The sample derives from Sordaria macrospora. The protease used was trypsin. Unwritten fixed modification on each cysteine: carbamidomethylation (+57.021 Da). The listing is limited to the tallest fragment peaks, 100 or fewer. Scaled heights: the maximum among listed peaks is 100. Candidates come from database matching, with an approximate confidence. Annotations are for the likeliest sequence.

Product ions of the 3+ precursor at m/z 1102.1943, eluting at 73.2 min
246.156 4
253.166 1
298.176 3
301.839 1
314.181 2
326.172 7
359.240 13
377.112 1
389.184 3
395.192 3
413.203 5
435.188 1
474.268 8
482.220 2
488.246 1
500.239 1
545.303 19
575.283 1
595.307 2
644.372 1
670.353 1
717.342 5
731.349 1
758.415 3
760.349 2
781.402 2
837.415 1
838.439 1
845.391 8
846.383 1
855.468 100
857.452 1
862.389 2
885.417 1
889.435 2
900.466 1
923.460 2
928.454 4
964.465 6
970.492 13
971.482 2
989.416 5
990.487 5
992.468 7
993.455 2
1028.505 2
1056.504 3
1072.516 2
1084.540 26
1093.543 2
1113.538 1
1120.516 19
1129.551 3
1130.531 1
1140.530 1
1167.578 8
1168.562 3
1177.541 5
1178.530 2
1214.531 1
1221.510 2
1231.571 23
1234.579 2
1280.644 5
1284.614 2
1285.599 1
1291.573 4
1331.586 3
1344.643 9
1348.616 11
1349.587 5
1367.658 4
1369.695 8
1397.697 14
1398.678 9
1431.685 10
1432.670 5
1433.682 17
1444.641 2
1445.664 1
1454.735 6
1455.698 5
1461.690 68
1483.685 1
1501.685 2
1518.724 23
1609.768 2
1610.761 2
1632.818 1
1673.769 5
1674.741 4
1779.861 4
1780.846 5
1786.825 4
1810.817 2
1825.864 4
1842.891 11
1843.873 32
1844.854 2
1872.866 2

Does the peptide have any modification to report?
Yes - oxidation on M4 and oxidation on M21.

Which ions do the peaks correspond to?
246.156: y2, 253.166: b2-NH3, 314.181: y6-NH3++, 326.172: internal-LPD, 359.240: y3, 377.112: internal-M[+15.9949]ND, 413.203: internal-PDIS, 435.188: internal-SSLM[+15.9949], 474.268: y4, 545.303: y5, 644.372: y6, 717.342: b6, 731.349: b14++, 758.415: y7, 838.439: y8-NH3, 845.391: b7, 855.468: y8, 885.417: b17-NH3++, 928.454: b18-H2O++, 964.465: a8, 970.492: y9, 992.468: b8, 1028.505: b20-H2O++, 1084.540: y10, 1113.538: b10-CH4SO, 1120.516: b9, 1167.578: y11-CH4SO, 1177.541: b10, 1214.531: y11-NH3, 1231.571: y11, 1234.579: b11, 1284.614: b13-CH4SO, 1285.599: y25-H2O++, 1291.573: b12, 1331.586: b13-NH3, 1344.643: y12, 1348.616: b13, 1397.697: b14-CH4SO, 1431.685: y13, 1444.641: b14-NH3, 1461.690: b14, 1501.685: y14-NH3, 1518.724: y14, 1609.768: b16-CH4SO, 1610.761: b16-CH4SO 13C, 1673.769: b16, 1825.864: y17-H2O, 1843.873: y17

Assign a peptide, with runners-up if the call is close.
LRDM[+15.9949]ANQFQGGGGLPDISSLM[+15.9949]NDPNVADLAR [confident]

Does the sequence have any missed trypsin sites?
1 missed, following R2.

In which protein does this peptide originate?
SGTA homodimerisation domain-containing protein (SMACR_03770, A0A8S8ZHQ7), residues 355 to 385.

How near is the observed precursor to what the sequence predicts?
The mass error is 0.0 ppm, as the calculated m/z is 1102.1944.

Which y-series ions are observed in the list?
y2, y3, y4, y5, y6, y7, y8, y9, y10, y11, y12, y13, y14 and y17.